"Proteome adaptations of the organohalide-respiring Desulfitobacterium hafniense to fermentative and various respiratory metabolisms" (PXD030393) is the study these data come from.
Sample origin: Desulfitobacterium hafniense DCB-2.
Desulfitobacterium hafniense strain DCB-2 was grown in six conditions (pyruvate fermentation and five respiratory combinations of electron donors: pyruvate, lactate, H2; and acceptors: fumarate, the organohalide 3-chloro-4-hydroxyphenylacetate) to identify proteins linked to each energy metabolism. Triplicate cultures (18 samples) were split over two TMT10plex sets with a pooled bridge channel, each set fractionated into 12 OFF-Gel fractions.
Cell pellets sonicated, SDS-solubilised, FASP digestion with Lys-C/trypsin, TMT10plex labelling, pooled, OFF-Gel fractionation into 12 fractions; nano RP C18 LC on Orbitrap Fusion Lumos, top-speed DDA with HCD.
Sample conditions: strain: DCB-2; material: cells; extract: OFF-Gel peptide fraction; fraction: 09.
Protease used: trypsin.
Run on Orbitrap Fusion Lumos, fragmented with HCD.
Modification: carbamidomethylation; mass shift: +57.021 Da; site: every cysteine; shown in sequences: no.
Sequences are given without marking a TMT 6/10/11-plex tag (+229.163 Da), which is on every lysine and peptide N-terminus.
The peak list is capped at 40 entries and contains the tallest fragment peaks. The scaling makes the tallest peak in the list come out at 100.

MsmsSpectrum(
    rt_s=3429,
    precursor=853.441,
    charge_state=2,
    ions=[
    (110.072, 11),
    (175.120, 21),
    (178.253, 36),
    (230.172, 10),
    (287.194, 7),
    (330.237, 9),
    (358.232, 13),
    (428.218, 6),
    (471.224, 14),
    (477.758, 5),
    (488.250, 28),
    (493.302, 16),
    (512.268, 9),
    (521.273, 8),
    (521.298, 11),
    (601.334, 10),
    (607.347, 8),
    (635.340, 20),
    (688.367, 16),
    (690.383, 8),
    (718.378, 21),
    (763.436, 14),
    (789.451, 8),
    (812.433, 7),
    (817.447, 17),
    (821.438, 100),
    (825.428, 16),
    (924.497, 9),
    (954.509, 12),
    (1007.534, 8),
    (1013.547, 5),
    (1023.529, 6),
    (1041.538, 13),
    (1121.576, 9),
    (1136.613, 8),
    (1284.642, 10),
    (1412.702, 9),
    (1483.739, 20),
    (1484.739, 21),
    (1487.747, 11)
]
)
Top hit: GAYNM(ox)VHSIPSER
Probability: 0.99
Modifications: oxidation on M5
Formula: C70[13C]4H117N20[15N]O23S
Calculated mass: 1704.8456 Da
Explained intensity: 69%
Source protein: L-threonine dehydratase (ilvA, B8FYH6)
Taxon: Desulfitobacterium hafniense
Order not shown by the fragments: P10-E12
Interpreted peaks: y1 = 175.120, y4 = 488.250, y5 = 601.334, y6 = 688.367, y7 = 825.428, y8 = 924.497, b1 = 287.194, b2 = 358.232, b3 = 521.298, b4 = 635.340, y4-NH3 = 471.224, y9-CH4SO = 1007.534, y10-CH4SO = 1121.576, y11-CH4SO = 1284.642, b5-CH4SO = 718.378, b6-CH4SO = 817.447, b7-CH4SO = 954.509, b8-CH4SO = 1041.538, a2 = 330.237, a3 = 493.302, a4 = 607.347, precursor-CH4SO(2+) = 821.438, imm. H = 110.072, tag ion = 230.172